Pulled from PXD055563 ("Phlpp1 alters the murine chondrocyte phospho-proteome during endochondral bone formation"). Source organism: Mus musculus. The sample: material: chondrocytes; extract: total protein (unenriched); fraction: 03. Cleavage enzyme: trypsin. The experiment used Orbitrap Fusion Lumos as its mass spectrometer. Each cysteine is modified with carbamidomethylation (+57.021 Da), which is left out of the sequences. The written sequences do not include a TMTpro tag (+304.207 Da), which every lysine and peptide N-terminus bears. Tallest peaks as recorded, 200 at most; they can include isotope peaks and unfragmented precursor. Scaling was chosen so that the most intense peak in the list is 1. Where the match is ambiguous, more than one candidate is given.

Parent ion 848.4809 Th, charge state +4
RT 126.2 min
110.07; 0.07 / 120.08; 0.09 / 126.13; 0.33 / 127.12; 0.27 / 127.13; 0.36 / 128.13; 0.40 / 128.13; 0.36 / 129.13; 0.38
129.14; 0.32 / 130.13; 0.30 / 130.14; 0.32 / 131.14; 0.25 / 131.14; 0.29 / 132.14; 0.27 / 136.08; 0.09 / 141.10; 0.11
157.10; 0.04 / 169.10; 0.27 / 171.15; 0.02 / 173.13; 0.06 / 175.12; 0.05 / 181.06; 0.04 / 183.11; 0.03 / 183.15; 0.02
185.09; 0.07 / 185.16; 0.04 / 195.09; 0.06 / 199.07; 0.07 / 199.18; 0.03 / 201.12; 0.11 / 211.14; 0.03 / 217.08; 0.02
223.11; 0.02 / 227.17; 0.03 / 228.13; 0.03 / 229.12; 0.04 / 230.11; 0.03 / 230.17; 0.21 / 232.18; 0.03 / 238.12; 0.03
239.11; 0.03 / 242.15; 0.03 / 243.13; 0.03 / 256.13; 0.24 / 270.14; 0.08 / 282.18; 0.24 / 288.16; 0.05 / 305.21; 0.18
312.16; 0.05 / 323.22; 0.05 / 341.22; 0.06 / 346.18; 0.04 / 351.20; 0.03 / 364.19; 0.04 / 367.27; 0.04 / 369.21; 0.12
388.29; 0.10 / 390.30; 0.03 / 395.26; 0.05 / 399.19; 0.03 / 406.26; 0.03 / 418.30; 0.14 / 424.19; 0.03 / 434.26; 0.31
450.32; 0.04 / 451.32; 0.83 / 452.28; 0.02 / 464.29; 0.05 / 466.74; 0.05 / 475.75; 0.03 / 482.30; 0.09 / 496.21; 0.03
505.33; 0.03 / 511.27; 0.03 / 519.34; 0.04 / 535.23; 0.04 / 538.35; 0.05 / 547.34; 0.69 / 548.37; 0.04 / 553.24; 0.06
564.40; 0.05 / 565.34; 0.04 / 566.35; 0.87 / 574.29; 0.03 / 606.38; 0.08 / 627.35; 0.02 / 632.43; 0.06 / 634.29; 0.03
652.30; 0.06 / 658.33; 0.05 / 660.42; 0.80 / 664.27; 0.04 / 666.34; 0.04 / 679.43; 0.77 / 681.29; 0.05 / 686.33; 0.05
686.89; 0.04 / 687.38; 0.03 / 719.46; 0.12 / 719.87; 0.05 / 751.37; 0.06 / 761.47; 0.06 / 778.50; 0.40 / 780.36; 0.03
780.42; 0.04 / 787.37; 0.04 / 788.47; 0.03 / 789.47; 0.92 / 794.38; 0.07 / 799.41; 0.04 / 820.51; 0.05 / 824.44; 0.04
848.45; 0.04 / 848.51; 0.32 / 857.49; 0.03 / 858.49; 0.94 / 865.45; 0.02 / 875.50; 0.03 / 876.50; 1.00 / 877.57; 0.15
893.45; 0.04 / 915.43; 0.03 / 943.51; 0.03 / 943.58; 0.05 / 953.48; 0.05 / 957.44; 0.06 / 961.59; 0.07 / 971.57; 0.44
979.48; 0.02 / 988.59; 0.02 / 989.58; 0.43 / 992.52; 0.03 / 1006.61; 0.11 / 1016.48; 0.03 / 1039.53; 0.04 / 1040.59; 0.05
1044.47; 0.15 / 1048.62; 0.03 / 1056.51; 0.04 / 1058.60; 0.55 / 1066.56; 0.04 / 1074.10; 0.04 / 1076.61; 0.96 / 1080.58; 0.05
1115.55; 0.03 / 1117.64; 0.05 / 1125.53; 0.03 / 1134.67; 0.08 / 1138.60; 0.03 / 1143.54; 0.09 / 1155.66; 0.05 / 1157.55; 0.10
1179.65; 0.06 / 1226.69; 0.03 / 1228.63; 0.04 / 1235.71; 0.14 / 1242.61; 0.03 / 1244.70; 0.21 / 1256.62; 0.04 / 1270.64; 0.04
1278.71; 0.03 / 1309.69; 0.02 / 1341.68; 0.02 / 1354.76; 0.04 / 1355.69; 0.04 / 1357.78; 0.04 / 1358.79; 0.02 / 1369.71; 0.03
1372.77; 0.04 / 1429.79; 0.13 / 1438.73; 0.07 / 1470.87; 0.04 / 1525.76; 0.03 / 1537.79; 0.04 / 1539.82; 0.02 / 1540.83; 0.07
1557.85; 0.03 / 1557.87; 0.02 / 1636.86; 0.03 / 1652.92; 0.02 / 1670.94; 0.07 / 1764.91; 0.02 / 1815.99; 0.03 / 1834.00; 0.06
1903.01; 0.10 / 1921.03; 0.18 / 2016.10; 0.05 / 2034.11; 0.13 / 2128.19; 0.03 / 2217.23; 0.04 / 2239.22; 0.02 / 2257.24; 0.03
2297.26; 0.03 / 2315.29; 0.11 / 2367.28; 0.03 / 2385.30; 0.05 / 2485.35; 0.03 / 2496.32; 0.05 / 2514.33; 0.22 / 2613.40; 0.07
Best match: ELLESISPALLSYLQGHTQEVVLDK [99%]
Modified residues: only the fixed ones
Chemical formula: C141[13C]14H254N32[15N]4O47
Precursor error: +0.1 ppm
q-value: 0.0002
Source protein: Pumilio homolog 3 (Pum3, Q8BKS9)
Fragment ions: 110.07 (immonium H); 126.13 (reporter ion); 127.12 (reporter ion); 127.13 (reporter ion); 128.13 (reporter ion); 128.13 (reporter ion); 129.13 (reporter ion); 129.14 (reporter ion); 130.13 (reporter ion); 130.14 (reporter ion); 131.14 (reporter ion); 131.14 (reporter ion); 132.14 (reporter ion); 136.08 (immonium Y); 141.10 (internal-PA-CO); 157.10 (internal-SP-CO); 169.10 (internal-PA); 173.13 (internal-SI-CO); 183.11 (internal-SI-H2O); 185.09 (internal-SP); 195.09 (internal-GH); 199.07 (internal-ES-H2O); 199.18 (internal-LL-CO); 201.12 (internal-SI); 217.08 (internal-ES); 227.17 (internal-LL); 229.12 (internal-EV); 230.11 (internal-TQ); 238.12 (internal-SPA-H2O); 239.11 (internal-HT); 242.15 (internal-LQ); 243.13 (internal-LE); 256.13 (internal-SPA); 270.14 (internal-SIS-H2O); 282.18 (internal-PAL); 288.16 (internal-SIS); 305.21 (whole tag); 346.18 (internal-LSY-H2O); 364.19 (internal-LSY); 369.21 (internal-ISPA); 395.26 (internal-PALL); 406.26 (a1); 424.19 (internal-QGHT); 434.26 (b1); 451.32 (y1); 482.30 (internal-PALLS); 496.21 (internal-HTQE); 519.34 (a2); 547.34 (b2); 566.35 (y2); 632.43 (a3); 660.42 (b3); 679.43 (y3); 686.89 (y9++); 761.47 (y4-NH3); 778.50 (y4); 789.47 (b4); 848.51 (a5); 858.49 (b5-H2O); 876.50 (b5); 877.57 (y5); 961.59 (a6); 971.57 (b6-H2O); 988.59 (y6-H2O); 989.58 (b6); 1006.61 (y6); 1048.62 (a7); 1058.60 (b7-H2O); 1074.10 (y16++); 1076.61 (b7); 1117.64 (y7-NH3); 1134.67 (y7); 1155.66 (b8-H2O); 1226.69 (b9-H2O); 1235.71 (y8); 1244.70 (b9); 1354.76 (y9-H2O); 1357.78 (b10); 1358.79 (b10 isotope); 1372.77 (y9); 1429.79 (y10); 1470.87 (b11); 1540.83 (y11-NH3); 1557.85 (y11); 1652.92 (y12-H2O); 1670.94 (y12); 1815.99 (y13-H2O); 1834.00 (y13); 1903.01 (y14-H2O); 1921.03 (y14); 2016.10 (y15-H2O); 2034.11 (y15); 2239.22 (b18-H2O); 2257.24 (b18); 2297.26 (y18-H2O); 2315.29 (y18); 2367.28 (b19-H2O); 2385.30 (b19); 2496.32 (b20-H2O); 2514.33 (b20); 2613.40 (b21)
Likely interfering peptide: FDVNTSAVQVLIEHIGNLDR/3 at m/z 848.80, with 175.12 (y1); 574.29 (y5); 780.42 (b4); 824.44 (y7); 953.48 (y8); 1039.53 (b7); 1066.56 (y9); 1138.60 (b8); 1179.65 (y10); 1278.71 (y11)